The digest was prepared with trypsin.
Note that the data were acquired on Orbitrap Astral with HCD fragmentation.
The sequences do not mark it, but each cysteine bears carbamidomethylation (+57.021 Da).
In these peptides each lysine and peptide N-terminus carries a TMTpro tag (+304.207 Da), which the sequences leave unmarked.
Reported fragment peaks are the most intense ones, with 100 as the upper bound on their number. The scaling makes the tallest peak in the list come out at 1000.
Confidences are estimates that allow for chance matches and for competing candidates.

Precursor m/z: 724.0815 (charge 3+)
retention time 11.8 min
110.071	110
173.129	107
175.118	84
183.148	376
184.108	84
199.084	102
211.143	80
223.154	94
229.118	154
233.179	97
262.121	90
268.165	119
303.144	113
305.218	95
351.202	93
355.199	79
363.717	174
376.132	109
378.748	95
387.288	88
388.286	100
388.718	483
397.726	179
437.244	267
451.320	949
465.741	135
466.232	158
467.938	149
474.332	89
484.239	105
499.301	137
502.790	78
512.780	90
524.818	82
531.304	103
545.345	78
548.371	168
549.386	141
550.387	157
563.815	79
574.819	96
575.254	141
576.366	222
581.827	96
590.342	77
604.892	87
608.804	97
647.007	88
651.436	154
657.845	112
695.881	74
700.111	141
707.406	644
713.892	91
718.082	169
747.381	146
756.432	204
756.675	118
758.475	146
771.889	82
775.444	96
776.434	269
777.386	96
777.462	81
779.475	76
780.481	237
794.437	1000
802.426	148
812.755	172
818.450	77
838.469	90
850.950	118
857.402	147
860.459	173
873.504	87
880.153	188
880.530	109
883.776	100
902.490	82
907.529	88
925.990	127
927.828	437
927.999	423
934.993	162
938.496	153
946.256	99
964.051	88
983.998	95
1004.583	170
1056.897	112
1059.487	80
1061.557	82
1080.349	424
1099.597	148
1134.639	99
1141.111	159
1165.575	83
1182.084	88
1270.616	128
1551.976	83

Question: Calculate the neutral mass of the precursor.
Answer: It is 2169.223 Da, since (m/z − 1.00728) × 3 gives that value.

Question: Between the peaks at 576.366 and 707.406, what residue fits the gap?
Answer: A residue mass of 131.040, that of methionine (M), matches the observed gap of 131.040.

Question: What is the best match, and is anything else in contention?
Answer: LASMSPIGTDLETVK (confidence 0.99)

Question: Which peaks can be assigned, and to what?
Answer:
794.437  b5
451.320  y1
707.406  b4
776.434  b5-H2O
780.481  y4
576.366  b3
1004.583  b7
718.082  precursor-H2O(3+)
548.371  a3
550.387  y2
651.436  y3
268.165  internal PIG
484.239  internal PIGTD
355.199  internal SPIG

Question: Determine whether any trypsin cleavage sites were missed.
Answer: It has none.

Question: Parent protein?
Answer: Dystonin (DST, Q03001), residues 6290 to 6304.

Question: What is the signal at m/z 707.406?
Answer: The peak at m/z 707.406 belongs to b4, i.e. the first 4 residues (LASM), charge 1+.